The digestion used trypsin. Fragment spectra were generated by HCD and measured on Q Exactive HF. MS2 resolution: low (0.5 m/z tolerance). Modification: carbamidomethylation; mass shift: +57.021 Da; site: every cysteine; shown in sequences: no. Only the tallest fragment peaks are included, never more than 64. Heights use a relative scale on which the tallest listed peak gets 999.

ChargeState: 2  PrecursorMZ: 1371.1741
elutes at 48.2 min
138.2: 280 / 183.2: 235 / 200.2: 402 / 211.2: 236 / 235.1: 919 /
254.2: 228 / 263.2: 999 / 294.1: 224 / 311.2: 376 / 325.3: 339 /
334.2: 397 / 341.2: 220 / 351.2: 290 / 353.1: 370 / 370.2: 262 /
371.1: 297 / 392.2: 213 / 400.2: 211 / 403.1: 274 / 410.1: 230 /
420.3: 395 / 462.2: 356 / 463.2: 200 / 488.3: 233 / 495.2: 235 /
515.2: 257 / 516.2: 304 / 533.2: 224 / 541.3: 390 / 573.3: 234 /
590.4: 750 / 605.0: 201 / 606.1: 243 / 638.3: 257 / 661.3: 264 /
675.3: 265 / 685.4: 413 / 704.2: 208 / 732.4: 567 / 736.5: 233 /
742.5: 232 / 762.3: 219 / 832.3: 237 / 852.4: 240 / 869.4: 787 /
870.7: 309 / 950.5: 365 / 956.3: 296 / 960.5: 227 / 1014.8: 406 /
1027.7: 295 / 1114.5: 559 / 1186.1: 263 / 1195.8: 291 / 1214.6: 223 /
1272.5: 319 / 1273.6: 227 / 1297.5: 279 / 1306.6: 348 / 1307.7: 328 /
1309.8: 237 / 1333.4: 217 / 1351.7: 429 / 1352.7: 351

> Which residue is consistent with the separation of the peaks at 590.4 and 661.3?
Difference 70.9, in line with alanine (A) (residue mass 71.0).

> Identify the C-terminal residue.
That is arginine (R).

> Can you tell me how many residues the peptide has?
It has 29 residues.

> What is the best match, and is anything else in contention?
YVAQAGLEPLASGDPSASASHAAGITGSR
Posterior probability: 0.99

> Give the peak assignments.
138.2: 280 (?) / 183.2: 235 (?) / 200.2: 402 (?) / 211.2: 236 (?) / 235.1: 919 (a2) /
254.2: 228 (?) / 263.2: 999 (b2) / 294.1: 224 (?) / 311.2: 376 (?) / 325.3: 339 (?) /
334.2: 397 (b3) / 341.2: 220 (?) / 351.2: 290 (?) / 353.1: 370 (?) / 370.2: 262 (?) /
371.1: 297 (?) / 392.2: 213 (?) / 400.2: 211 (?) / 403.1: 274 (y4-NH3) / 410.1: 230 (?) /
420.3: 395 (y4) / 462.2: 356 (b4) / 463.2: 200 (?) / 488.3: 233 (?) / 495.2: 235 (?) /
515.2: 257 (b5-H2O or y5-H2O) / 516.2: 304 (b5-NH3) / 533.2: 224 (b5 or y5) / 541.3: 390 (?) / 573.3: 234 (b6-NH3 or y6-NH3) /
590.4: 750 (y6) / 605.0: 201 (?) / 606.1: 243 (?) / 638.3: 257 (?) / 661.3: 264 (y7) /
675.3: 265 (a7) / 685.4: 413 (b7-H2O or y15++) / 704.2: 208 (?) / 732.4: 567 (y8) / 736.5: 233 (?) /
742.5: 232 (?) / 762.3: 219 (y17-H2O++) / 832.3: 237 (b8) / 852.4: 240 (y9-NH3) / 869.4: 787 (y9) /
870.7: 309 (?) / 950.5: 365 (?) / 956.3: 296 (?) / 960.5: 227 (?) / 1014.8: 406 (?) /
1027.7: 295 (y11) / 1114.5: 559 (y12) / 1186.1: 263 (?) / 1195.8: 291 (y26-H2O++) / 1214.6: 223 (?) /
1272.5: 319 (y14) / 1273.6: 227 (y14 13C) / 1297.5: 279 (?) / 1306.6: 348 (?) / 1307.7: 328 (?) /
1309.8: 237 (?) / 1333.4: 217 (?) / 1351.7: 429 (?) / 1352.7: 351 (?)

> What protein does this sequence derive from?
Ubiquitin carboxyl-terminal hydrolase 19 (USP19, O94966), residues 47 to 75.

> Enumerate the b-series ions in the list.
b2, b3, b4 and b8.